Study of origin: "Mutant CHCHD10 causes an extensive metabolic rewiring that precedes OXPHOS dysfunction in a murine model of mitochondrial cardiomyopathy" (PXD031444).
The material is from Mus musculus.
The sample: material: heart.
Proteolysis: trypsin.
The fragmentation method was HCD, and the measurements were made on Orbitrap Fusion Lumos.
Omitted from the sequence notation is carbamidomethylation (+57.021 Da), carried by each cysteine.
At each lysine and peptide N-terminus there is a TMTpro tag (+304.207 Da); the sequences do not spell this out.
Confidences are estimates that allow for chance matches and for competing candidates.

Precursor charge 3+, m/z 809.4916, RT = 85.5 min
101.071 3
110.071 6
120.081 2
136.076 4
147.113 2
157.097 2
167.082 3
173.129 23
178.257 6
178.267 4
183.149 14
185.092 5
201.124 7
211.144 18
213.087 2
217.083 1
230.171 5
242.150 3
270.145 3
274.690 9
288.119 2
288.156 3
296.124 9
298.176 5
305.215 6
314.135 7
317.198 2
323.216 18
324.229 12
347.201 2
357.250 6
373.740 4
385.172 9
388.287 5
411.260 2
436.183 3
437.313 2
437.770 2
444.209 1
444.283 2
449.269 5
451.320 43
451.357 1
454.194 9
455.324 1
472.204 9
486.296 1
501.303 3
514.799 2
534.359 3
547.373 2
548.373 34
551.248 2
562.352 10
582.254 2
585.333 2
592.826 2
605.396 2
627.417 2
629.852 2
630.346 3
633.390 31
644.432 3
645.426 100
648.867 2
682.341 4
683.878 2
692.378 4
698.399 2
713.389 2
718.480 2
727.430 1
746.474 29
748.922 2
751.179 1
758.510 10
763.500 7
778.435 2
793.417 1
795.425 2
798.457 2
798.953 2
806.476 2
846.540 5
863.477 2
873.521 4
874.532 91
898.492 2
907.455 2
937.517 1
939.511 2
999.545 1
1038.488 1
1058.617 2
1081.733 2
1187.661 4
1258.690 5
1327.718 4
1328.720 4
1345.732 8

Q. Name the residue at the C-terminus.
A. Residue: lysine (K).

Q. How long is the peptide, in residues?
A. 18 amino acid residues.

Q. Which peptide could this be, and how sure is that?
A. GSLALQPSEASPLLLPPK (confidence 0.99)

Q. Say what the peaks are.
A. 451.320 (y1), 548.373 (y2), 274.690 (y2(2+)), 645.426 (y3), 323.216 (y3(2+)), 758.510 (y4), 1081.733 (y7), 449.269 (b2), 562.352 (b3), 633.390 (b4), 746.474 (b5), 874.532 (b6), 1058.617 (b8), 1187.661 (b9), 1258.690 (b10), 1345.732 (b11), 627.417 (y3-H2O), 1327.718 (b11-H2O), 534.359 (a3), 605.396 (a4), 718.480 (a5), 846.540 (a6), 157.097 (internal PS-CO), 167.082 (internal PS-H2O), 173.129 (internal SL-CO), 183.149 (internal PL-CO), 185.092 (internal PS), 201.124 (internal SL), 211.144 (internal PL), 217.083 (internal SE), 242.150 (internal LQ), 288.119 (internal SEA), 296.124 (internal PSE-H2O), 298.176 (internal SPL), 314.135 (internal PSE), 324.229 (internal PLL), 385.172 (internal PSEA), 411.260 (internal SPLL), 437.313 (internal PLLL), 472.204 (internal PSEAS), 101.071 (imm Q), 305.215 (tag ion), 1328.720 (b11-H2O 13C)

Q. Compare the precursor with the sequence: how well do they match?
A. The mass error is +3.6 ppm, as the calculated m/z is 809.4887.